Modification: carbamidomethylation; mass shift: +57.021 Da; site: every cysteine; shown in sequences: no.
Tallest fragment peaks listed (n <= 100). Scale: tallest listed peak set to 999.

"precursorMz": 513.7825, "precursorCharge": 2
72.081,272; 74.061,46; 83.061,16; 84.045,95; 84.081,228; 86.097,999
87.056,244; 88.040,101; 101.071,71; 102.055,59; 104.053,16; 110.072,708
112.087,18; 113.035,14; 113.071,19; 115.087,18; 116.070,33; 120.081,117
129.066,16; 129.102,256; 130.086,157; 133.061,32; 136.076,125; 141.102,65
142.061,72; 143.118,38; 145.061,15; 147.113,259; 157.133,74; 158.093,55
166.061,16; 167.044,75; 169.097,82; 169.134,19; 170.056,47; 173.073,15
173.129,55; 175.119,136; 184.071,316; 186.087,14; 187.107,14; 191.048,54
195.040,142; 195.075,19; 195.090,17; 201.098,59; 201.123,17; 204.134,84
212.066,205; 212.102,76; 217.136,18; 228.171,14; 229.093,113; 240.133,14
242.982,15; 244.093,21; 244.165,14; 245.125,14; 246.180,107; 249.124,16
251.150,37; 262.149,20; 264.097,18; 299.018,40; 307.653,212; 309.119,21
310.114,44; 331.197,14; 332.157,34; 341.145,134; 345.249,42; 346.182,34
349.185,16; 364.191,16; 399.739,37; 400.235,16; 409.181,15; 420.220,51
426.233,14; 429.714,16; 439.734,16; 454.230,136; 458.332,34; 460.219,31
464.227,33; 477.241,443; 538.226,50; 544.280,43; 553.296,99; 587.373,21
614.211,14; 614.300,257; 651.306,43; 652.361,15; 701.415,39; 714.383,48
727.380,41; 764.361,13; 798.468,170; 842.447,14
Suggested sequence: NNPNELVVK
Estimated probability: 99%
Lower-ranked matches: n/a
Modified residues: none; Molecular formula: C44H75N13O15; Monoisotopic mass: 1025.5506 Da; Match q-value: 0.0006; Source protein: Aldehyde oxidase GLOX (LOC100784385, I1JT53); Order taken from the database: none
Peak assignments:
86.097	immonium L/I
72.081	immonium V
147.113	y1
129.102	y1-H2O
87.056	a1
84.081	immonium K-NH3
212.066	b2-NH3
798.468	y7
130.086	y1-NH3
454.230	internal PNEL
341.145	internal PNE
229.093	b2
246.180	y2
553.296	internal PNELV
84.045	immonium E-H2O
102.055	immonium E
201.098	a2
345.249	y3
701.415	y6
399.739	y7++
458.332	y4
309.119	b3-NH3
587.373	y5
652.361	internal PNELVV
228.171	y2-H2O
764.361	b7-NH3

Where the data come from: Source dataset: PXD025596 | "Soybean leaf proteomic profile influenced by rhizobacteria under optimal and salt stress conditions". The material is from Glycine max. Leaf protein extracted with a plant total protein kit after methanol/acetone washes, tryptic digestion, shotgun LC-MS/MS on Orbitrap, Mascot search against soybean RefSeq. Experimental condition: material: leaf; setting: growth chamber, vermiculite; time: 28 days after planting. Protease for the digest: trypsin. These spectra were measured on Q Exactive HF.